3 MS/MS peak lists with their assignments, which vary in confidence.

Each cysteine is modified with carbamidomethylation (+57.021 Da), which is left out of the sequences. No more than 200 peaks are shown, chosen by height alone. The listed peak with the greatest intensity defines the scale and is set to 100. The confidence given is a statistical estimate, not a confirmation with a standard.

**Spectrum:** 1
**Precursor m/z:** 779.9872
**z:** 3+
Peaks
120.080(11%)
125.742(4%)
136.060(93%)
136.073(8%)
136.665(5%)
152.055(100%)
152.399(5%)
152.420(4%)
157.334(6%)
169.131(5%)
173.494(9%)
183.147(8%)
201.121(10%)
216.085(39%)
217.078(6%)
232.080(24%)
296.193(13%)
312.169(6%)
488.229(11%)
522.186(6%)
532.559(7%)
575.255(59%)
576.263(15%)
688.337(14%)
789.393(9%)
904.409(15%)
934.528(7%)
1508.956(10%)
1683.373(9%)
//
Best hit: unknown
Observed mass: 2336.940 Da

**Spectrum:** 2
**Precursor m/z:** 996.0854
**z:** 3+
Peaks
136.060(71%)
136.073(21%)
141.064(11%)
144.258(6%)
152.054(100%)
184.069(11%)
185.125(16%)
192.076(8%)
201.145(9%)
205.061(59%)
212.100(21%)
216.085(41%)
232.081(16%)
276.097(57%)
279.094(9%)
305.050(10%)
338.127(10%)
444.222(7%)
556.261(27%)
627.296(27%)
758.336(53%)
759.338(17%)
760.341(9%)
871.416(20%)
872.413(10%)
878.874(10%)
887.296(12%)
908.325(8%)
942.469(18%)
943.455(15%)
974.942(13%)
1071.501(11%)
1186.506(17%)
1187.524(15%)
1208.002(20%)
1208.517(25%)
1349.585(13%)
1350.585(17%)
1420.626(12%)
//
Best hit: unknown
Observed mass: 2985.234 Da

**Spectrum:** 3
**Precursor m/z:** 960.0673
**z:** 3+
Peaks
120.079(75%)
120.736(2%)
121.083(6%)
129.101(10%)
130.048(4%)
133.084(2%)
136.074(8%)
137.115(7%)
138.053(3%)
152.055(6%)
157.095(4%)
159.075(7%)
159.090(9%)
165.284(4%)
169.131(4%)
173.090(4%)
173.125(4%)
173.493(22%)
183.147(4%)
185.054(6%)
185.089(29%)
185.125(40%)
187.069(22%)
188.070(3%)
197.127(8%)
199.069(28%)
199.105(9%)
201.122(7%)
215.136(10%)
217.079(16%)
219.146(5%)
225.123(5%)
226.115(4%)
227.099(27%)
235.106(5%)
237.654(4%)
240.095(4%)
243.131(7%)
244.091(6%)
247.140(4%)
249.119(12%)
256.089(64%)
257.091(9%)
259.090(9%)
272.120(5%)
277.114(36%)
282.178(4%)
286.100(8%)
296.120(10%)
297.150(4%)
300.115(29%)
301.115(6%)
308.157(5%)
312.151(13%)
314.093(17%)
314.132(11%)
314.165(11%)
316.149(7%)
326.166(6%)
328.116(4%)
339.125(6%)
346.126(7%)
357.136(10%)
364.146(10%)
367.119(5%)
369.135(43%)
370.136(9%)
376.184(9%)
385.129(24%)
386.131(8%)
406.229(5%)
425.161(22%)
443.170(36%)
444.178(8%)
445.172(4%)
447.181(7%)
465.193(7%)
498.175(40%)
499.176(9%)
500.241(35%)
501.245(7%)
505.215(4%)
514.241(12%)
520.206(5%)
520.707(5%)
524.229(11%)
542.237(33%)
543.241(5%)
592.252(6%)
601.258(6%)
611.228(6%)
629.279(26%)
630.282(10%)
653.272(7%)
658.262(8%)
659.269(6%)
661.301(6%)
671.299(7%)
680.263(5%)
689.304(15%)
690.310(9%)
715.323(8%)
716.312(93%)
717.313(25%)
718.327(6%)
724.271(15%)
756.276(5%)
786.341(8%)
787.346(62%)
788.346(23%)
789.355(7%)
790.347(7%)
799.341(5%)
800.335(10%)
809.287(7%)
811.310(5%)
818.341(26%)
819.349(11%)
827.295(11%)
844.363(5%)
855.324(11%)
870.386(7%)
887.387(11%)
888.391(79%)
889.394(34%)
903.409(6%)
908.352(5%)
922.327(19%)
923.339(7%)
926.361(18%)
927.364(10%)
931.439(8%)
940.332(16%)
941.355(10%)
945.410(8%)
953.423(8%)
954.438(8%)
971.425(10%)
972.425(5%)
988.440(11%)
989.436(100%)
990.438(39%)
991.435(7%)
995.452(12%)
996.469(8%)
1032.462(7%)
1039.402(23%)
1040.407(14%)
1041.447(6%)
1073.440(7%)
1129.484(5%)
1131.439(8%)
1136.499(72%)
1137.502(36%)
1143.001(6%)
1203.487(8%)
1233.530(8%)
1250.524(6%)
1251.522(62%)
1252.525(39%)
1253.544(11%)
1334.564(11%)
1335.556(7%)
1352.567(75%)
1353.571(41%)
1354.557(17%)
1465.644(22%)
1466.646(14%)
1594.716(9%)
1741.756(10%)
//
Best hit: [+42.0106]-AADS[+79.9663]EPESEVFEITDFTTASEWER[+10.0083] - probable, 95%
Modified residues: acetylation on the N-terminus, phosphorylation on S4 and a heavy SILAC label on R24; Calculated mass: 2877.1781 Da; Mass error: +0.7 ppm; Protein: Rab3 GTPase-activating protein catalytic subunit (RAB3GAP1, Q15042); Observed mass: 2877.180 Da; Residues the ladder does not order: A1-A2, S4-V10
Fragment assignments: 120.079 is imm F | 121.083 is imm F+i | 157.095 is a2 | 159.075 is internal-AS | 159.090 is imm W | 173.090 is internal-TA | 185.089 is b2 | 185.125 is y1 | 187.069 is internal-AD | 188.070 is internal-AD+i | 197.127 is internal-IT-H2O | 199.069 is internal-ES-H2O | 199.105 is internal-EP-CO | 215.136 is internal-IT | 217.079 is internal-ES | 219.146 is internal-VF-CO | 225.123 is internal-EI-H2O | 227.099 is internal-EP | 243.131 is internal-EI | 247.140 is internal-VF | 249.119 is internal-FT | 272.120 is a3 | 277.114 is internal-FE | 296.120 is internal-PES-H2O | 300.115 is b3 | 301.115 is b3+i | 314.132 is internal-PES | 314.165 is y2 | 316.149 is internal-SEV | 364.146 is internal-TDF | 369.135 is b4-H3PO4 | 370.136 is b4-H3PO4+i | 376.184 is internal-EVF | 443.170 is internal-EPES | 444.178 is internal-EPES+i | 465.193 is internal-TDFT | 498.175 is b5-H3PO4 | 499.176 is b5-H3PO4+i | 500.241 is y3 | 501.245 is y3+i | 505.215 is internal-EVFE | 542.237 is internal-PESEV | 543.241 is internal-PESEV+i | 629.279 is y4 | 630.282 is y4+i | 689.304 is internal-PESEVF | 690.310 is internal-PESEVF+i | 716.312 is y5 | 717.313 is y5+i | 718.327 is y5+2i | 724.271 is b7-H3PO4 | 787.346 is y6 | 788.346 is y6+i | 789.355 is y6+2i | 811.310 is b8-H3PO4 | 870.386 is y7-H2O | 888.391 is y7 | 889.394 is y7+i | 940.332 is b9-H3PO4 | 971.425 is y8-H2O | 972.425 is y8-H2O+i | 989.436 is y8 | 990.438 is y8+i | 991.435 is y8+2i | 1039.402 is b10-H3PO4 | 1040.407 is b10-H3PO4+i | 1136.499 is y9 | 1137.502 is y9+i | 1233.530 is y10-H2O | 1251.522 is y10 | 1252.525 is y10+i | 1253.544 is y10+2i | 1334.564 is y11-H2O | 1335.556 is y11-H2O+i | 1352.567 is y11 | 1353.571 is y11+i | 1354.557 is y11+2i | 1465.644 is y12 | 1466.646 is y12+i | 1594.716 is y13 | 1741.756 is y14

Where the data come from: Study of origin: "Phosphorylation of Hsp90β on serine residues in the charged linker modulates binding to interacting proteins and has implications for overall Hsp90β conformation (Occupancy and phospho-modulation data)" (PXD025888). The specimen is from Homo sapiens. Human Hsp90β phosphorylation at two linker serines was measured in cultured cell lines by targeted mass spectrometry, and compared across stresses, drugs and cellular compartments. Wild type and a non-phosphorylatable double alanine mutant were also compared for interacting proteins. What were the spectra measured on? Orbitrap Fusion.